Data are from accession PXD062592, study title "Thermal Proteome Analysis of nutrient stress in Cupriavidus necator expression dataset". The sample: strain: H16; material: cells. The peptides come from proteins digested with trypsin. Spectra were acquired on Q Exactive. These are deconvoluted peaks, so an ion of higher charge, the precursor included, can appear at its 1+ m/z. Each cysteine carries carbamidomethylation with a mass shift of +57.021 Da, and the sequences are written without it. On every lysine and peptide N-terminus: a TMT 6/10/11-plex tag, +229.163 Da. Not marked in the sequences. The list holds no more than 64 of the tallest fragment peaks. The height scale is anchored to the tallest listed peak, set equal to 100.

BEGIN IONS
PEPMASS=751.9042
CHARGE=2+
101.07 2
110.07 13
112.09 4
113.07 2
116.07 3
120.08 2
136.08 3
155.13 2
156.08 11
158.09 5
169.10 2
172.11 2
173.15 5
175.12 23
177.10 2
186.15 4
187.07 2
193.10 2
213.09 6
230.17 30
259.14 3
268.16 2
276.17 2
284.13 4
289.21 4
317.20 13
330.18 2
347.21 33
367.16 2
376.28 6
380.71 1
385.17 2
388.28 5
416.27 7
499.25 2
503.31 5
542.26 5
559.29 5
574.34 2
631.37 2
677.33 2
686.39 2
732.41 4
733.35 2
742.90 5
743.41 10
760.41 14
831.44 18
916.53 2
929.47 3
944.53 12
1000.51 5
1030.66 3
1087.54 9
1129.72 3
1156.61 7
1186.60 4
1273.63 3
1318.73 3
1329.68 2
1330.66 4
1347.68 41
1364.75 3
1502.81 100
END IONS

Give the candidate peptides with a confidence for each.
SVSAGEALPDATR, very high, 99%

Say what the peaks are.
175.12 (y(1)) | 276.17 (y(2)) | 347.21 (y(3)) | 559.29 (y(5)) | 743.41 (y(7)) | 929.47 (y(9)) | 1000.51 (y(10)) | 1087.54 (y(11)) | 1186.60 (y(12)) | 317.20 (b(1)) | 416.27 (b(2)) | 503.31 (b(3)) | 574.34 (b(4)) | 631.37 (b(5)) | 760.41 (b(6)) | 831.44 (b(7)) | 944.53 (b(8)) | 1156.61 (b(10)) | 158.09 (y(1)-NH3) | 259.14 (y(2)-NH3) | 330.18 (y(3)-NH3) | 542.26 (y(5)-NH3) | 289.21 (a(1)) | 388.28 (a(2)) | 732.41 (a(6)) | 742.90 (parent-H2O^2) | 1502.81 (parent) | 187.07 (GE internal) | 213.09 (PD internal) | 284.13 (PDA internal) | 385.17 (PDAT internal) | 112.09 (immonium R-NH3) | 230.17 (intact tag)